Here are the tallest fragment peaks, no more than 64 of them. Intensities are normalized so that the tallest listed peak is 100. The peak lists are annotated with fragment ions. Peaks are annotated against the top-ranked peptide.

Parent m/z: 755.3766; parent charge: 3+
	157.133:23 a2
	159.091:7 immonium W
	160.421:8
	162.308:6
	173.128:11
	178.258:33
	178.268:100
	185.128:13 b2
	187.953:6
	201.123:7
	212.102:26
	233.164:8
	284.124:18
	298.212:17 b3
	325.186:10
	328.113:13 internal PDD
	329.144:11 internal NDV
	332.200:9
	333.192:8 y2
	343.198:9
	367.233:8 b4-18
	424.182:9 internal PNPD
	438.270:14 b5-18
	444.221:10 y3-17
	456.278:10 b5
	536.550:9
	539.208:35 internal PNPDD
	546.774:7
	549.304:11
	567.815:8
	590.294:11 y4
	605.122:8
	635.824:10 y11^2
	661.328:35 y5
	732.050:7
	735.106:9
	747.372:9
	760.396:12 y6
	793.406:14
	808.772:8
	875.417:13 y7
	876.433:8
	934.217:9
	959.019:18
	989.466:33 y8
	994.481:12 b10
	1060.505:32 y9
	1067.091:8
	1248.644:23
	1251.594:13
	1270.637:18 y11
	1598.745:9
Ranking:
- ALLSAPNPDDPLANDVAEQWK [0.99]
Modifications: none
Precursor mass error: -1.8 ppm
Backbone bonds with an ion: 11 of 20
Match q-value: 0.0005
Observed mass: 2263.108 Da
Termini: one end was not made by the enzyme

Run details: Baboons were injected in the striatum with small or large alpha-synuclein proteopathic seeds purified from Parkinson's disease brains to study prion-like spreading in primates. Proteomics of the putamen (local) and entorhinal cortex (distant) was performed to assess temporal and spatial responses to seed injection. Sample details: organism: Papio (baboon). Digestion enzyme: trypsin. Instrument used: Orbitrap Fusion Lumos. Fragmentation used: HCD.